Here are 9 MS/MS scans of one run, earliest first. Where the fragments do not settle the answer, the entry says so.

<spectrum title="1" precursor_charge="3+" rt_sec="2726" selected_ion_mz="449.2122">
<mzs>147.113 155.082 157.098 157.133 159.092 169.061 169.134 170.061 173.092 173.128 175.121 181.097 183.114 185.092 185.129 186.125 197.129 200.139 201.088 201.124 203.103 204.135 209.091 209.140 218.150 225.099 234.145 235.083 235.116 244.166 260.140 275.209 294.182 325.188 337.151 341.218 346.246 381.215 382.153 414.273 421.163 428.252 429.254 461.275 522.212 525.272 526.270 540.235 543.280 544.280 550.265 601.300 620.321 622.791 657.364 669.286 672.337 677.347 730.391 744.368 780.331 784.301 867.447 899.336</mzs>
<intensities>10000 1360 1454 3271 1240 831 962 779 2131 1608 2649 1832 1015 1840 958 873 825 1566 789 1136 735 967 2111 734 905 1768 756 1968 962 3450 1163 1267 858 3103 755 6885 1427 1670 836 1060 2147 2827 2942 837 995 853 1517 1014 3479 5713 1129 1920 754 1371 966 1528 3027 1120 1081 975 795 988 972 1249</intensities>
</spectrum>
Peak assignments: y1 = 147.11; y2 = 275.21; y3 = 346.25; y4 = 461.28; y6 = 677.35; y10^2 = 622.79; b4 = 522.21; b5 = 669.29; a2 = 260.14; W immonium = 159.09
Candidates: {"TWD(-h2o)HFTDDAKK": "80%"}

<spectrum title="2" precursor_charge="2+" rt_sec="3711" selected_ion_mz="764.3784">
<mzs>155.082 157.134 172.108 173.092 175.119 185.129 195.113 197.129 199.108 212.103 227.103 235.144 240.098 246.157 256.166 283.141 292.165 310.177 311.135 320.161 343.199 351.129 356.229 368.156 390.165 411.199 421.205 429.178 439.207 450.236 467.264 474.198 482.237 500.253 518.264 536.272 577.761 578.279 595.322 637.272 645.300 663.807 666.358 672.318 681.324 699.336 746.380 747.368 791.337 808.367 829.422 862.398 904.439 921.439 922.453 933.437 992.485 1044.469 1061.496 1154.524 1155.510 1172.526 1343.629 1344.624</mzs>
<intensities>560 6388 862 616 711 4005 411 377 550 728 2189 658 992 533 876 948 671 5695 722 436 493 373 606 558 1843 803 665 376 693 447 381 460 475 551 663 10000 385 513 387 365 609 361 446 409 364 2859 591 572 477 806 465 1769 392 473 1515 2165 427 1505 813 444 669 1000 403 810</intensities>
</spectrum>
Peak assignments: y2 = 310.18; y4 = 536.27; y5 = 699.34; y6 = 862.40; y7 = 933.44; y8 = 1061.50; y11 = 1343.63; y11^2 = 672.32; b2 = 185.13; b3 = 256.17; b5 = 467.26; b6 = 595.32; b7 = 666.36; b8 = 829.42; b9 = 992.49; y2-H2O = 292.17; y3-H2O = 421.21; y4-H2O = 518.26; y5-H2O = 681.32; y8-NH3 = 1044.47; y9-NH3 = 1172.53; y11-NH3^2 = 663.81; b5-NH3 = 450.24; a2 = 157.13; internal AT(-h2o) = 155.08; internal PE-CO = 199.11; internal T(-h2o)Q = 212.10; internal PE = 227.10; internal AT(-h2o)Q = 283.14; internal YPE = 390.17; internal AT(-h2o)QQ = 411.20
Candidates: {"ALAT(-h2o)QQAYYPEYK": "90%"}
Precursor mass error: +1.1 ppm | Share of listed intensity explained: 72% | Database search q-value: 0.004

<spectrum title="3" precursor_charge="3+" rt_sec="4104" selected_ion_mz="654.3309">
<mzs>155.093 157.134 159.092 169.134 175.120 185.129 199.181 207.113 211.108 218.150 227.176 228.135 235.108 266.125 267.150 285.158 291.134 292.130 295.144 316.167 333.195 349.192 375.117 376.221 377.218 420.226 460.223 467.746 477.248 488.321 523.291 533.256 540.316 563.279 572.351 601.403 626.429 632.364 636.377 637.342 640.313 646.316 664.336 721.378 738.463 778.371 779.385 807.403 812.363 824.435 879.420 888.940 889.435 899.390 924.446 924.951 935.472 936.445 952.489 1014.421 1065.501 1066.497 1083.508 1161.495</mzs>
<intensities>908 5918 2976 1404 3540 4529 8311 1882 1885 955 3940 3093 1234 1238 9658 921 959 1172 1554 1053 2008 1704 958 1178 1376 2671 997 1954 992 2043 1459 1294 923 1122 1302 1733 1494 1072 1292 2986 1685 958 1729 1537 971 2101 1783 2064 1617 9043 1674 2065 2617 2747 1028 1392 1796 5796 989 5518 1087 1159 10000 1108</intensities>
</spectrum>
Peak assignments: y2 = 333.20; y3 = 420.23; y12^2 = 721.38; y14^2 = 807.40; y15^2 = 888.94; y16^2 = 924.45; b2 = 185.13; y2-NH3 = 316.17; a2 = 157.13; W immonium = 159.09; y15^2 isotope = 889.44; y16^2 isotope = 924.95
Candidates: {"IAYGDGVDK(cam)HTDLVSWK": "40%", "IAYGDGVDKH(cam)TDLVSWK": "25%"}
Positional isomers that this scan does not fully resolve.

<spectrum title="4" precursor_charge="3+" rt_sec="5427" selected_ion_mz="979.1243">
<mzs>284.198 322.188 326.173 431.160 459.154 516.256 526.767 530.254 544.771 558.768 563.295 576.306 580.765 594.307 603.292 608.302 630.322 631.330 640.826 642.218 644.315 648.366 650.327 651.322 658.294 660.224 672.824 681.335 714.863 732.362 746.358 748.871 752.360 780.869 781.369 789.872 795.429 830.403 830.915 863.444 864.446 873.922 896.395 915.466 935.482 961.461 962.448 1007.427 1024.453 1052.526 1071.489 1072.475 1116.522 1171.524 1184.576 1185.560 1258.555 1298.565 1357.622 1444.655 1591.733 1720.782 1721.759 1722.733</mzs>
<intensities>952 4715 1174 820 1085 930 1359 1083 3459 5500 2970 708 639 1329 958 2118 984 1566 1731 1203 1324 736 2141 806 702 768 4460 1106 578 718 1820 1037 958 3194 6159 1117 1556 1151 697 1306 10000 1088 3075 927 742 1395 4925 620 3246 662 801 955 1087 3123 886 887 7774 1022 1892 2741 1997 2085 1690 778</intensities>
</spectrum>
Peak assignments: y4 = 563.30; y5 = 650.33; y6 = 781.37; y7 = 896.40; y8 = 1024.45; y9 = 1171.52; y10 = 1258.56; y11 = 1357.62; y12 = 1444.66; y13 = 1591.73; y14 = 1720.78; b3 = 284.20; b8 = 864.45; b10 = 1116.52; b10^2 = 558.77; b11^2 = 608.30; b12^2 = 672.82; b13^2 = 746.36; b14^2 = 789.87; y8-NH3 = 1007.43; b9-CH4SO = 915.47; b9-H2O = 961.46; b10-CH4SO = 1052.53; b14-H2O^2 = 780.87; b15-H2O^2 = 830.40; b16-H2O^2 = 873.92; internal DMSP = 431.16
Candidates: {"AIVM(ox)AH(cam)APDHVEFSVSFQDMSPQYR": "40%", "AIVM(ox)AHAPDH(cam)VEFSVSFQDMSPQYR": "20%", "AIVM(ox)AHAPD(cam)HVEFSVSFQDMSPQYR": "5%"}
Positional isomers that this scan does not fully resolve.

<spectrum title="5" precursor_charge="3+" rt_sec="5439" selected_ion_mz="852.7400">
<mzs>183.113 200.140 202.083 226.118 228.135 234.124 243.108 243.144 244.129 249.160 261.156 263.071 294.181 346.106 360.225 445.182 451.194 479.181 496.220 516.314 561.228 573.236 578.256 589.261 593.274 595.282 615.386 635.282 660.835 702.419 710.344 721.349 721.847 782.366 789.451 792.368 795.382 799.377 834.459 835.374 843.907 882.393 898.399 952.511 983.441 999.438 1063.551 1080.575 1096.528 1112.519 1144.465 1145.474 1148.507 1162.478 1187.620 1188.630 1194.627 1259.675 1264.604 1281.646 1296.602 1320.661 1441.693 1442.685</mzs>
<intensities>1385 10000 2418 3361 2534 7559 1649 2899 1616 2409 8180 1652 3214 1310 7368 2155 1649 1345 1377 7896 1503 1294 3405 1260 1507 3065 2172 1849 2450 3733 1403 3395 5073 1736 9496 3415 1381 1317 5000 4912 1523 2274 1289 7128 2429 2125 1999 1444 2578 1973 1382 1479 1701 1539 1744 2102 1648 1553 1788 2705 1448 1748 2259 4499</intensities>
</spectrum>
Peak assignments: y2 = 261.16; y3 = 360.23; y5 = 516.31; y6 = 615.39; y7 = 702.42; y8 = 789.45; y9 = 952.51; y10 = 1080.58; y11 = 1194.63; y12 = 1281.65; b2 = 228.14; b5 = 496.22; b6 = 595.28; b8 = 799.38; b11 = 1162.48; y2-H2O = 243.14; y2-NH3 = 244.13; y10-NH3 = 1063.55; y12-NH3 = 1264.60; b5-NH3 = 479.18; b6-NH3 = 578.26; b7-NH3 = 635.28; b11-H2O = 1144.47; b11-NH3 = 1145.47; a2 = 200.14; internal SN = 202.08; internal NQ = 243.11; internal M(ox)D = 263.07
Candidates: {"NID(-h2o)GNVGFM(ox)DTLSNQYSSVGVVNK": "85%"}
Precursor mass error: +0.8 ppm | Share of listed intensity explained: 52% | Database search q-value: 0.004

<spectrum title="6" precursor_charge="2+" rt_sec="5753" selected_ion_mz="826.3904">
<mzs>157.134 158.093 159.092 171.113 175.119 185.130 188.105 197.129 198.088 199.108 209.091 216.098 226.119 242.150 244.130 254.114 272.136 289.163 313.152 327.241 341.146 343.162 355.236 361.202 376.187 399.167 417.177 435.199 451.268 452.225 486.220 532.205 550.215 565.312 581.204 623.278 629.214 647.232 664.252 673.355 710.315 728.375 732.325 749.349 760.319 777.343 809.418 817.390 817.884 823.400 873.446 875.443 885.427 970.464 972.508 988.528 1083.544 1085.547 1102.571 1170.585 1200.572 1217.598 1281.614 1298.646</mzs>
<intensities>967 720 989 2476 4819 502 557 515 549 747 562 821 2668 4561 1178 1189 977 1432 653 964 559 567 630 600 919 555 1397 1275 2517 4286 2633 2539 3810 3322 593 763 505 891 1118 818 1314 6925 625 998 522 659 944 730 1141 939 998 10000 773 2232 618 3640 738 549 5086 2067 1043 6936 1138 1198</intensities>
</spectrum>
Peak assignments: y1 = 175.12; y2 = 289.16; y3 = 452.23; y4 = 565.31; y5 = 728.38; y6 = 875.44; y7 = 988.53; y8 = 1102.57; y9 = 1217.60; y10^2 = 673.36; b4 = 550.22; b6 = 777.34; y1-NH3 = 158.09; y2-NH3 = 272.14; y3-NH3 = 435.20; y8-NH3 = 1085.55; b3-H2O = 417.18; b4-H2O = 532.21; b5-NH3 = 647.23; b6-NH3 = 760.32; a6 = 749.35; parent-H2O^2 = 817.39; parent-NH3^2 = 817.88; internal DK = 244.13; internal DNL = 343.16
Candidates: {"(fo)-YDKDNLFYIYNR": "85%"}
Precursor mass error: -1.0 ppm | Share of listed intensity explained: 59% | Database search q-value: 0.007

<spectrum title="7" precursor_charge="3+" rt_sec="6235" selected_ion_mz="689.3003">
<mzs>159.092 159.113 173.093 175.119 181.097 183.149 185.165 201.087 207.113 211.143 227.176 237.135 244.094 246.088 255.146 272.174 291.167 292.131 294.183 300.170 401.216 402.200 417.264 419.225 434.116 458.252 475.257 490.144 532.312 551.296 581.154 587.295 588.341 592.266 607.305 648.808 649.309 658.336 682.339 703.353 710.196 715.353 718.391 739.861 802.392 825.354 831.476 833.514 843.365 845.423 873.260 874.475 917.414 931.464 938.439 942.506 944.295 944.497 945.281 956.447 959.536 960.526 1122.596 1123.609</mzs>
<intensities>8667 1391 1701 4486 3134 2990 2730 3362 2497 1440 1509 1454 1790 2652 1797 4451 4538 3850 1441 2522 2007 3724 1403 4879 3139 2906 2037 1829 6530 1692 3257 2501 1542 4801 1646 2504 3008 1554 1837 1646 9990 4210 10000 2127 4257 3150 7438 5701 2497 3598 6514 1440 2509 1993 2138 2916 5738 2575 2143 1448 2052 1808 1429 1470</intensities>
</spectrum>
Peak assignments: y3 = 291.17; y4 = 419.23; y5 = 532.31; y6 = 718.39; y7 = 831.48; y8 = 959.54; y9 = 1122.60; b3 = 434.12; b4 = 581.15; b5 = 710.20; b6 = 873.26; b7 = 944.30; y4-H2O = 401.22; y4-NH3 = 402.20; y8-NH3 = 942.51; a2 = 246.09; internal YQ = 292.13; internal LW = 300.17; W immonium = 159.09; y9 isotope = 1123.61
Candidates: {"(fo)-MNC(cam)M(ox)EYAYQLWLQGSK": "80%"}

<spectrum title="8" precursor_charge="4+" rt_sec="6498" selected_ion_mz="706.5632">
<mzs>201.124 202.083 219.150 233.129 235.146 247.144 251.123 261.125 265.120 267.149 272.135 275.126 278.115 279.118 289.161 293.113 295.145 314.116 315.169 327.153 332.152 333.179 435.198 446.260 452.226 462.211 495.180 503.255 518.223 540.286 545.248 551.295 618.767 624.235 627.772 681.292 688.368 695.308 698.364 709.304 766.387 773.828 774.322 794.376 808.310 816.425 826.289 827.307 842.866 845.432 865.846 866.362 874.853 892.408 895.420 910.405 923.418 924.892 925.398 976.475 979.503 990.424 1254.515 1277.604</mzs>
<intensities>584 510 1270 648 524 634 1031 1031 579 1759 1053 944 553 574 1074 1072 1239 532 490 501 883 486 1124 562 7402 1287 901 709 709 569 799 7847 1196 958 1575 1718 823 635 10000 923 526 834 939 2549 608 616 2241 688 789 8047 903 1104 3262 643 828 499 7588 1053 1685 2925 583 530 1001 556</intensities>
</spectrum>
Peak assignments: y2 = 289.16; y3 = 452.23; y4 = 551.30; y5 = 698.36; y6 = 845.43; y7 = 976.48; y10 = 1277.60; b2 = 332.15; b3 = 518.22; b4 = 681.29; b5 = 794.38; b6 = 923.42; b6^2 = 462.21; b9^2 = 627.77; b10^2 = 709.30; b11^2 = 773.83; b13^2 = 874.85; y2-NH3 = 272.14; y3-NH3 = 435.20; y11-NH3^2 = 695.31; b8-H2O^2 = 545.25; b9-H2O^2 = 618.77; b13-H2O^2 = 865.85; a6 = 895.42; internal FV-CO = 219.15; internal FV = 247.14; internal MF-CO = 251.12; internal YE-CO = 265.12; internal FF-CO = 267.15; internal YN = 278.12; internal MF = 279.12; internal YE = 293.11; internal FF = 295.15; internal PSM(ox)YE = 624.24
Candidates: {"HH(cam)WYLEPSM(ox)YESDVMFFVYNR": "30%", "H(cam)HWYLEPSM(ox)YESDVMFFVYNR": "30%", "(cam)-HHWYLEPSM(ox)YESDVMFFVYNR": "10%"}
Positional isomers that this scan does not fully resolve.

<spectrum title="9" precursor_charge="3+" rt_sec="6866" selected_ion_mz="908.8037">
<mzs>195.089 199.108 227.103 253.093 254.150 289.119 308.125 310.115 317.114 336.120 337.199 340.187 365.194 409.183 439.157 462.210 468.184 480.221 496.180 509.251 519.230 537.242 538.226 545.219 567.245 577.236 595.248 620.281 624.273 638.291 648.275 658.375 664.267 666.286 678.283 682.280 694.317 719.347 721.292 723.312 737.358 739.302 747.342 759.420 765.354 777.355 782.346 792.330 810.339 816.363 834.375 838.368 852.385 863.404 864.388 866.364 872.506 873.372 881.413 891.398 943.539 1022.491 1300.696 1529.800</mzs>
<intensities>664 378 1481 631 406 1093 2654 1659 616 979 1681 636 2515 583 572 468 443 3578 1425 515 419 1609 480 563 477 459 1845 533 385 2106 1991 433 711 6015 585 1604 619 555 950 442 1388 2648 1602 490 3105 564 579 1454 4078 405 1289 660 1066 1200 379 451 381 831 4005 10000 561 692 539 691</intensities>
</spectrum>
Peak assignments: y5 = 658.38; y6 = 759.42; y7 = 872.51; y8 = 943.54; y11 = 1300.70; y13 = 1529.80; b2 = 336.12; b7-H2O = 864.39; a2 = 308.13
Candidates: {"D(cam)YFTNLASLLTQEDIALTHFNLK": "20%", "(cam)-DYFTNLASLLTQEDIALTHFNLK": "15%"}
Positional isomers that this scan does not fully resolve.

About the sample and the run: Sample source (organism): Bombyx mori. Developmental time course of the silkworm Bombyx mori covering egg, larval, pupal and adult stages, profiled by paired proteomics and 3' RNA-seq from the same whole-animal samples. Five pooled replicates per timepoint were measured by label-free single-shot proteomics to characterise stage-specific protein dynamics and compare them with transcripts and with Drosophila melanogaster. Recorded for this sample: material: whole animal; time: egg, freshly laid (white); stage: egg. Proteins were subjected to digestion with trypsin. Instrument = Orbitrap Exploris 480; fragmentation = HCD.